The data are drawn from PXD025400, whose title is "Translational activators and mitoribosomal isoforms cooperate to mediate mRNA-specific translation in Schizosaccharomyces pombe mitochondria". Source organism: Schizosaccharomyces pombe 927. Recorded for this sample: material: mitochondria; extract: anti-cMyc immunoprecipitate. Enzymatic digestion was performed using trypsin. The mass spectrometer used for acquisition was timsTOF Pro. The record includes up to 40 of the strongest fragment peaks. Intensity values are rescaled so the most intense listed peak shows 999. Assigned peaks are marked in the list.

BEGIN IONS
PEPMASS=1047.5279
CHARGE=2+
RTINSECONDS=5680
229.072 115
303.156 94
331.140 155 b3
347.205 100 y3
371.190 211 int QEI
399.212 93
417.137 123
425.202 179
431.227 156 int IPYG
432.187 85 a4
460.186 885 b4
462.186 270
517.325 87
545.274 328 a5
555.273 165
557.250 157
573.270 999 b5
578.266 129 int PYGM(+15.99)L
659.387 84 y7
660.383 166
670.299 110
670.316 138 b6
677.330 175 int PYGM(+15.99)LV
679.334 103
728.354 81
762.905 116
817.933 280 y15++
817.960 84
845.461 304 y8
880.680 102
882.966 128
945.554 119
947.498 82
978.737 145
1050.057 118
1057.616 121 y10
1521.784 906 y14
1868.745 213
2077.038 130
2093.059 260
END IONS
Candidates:
1. AMQEIPYGM(+15.99)LVWAAGITAR	very likely
Chemical formula: C94H148N24O26S2
Mass error: -1.2 ppm
Explained intensity: 61%
Bonds covered: 8 of 18
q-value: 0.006
Precursor neutral mass: 2093.041 Da
Order not shown by the fragments: A1-Q3, Y7-M9, L10-V11, A13-I16, T17-R19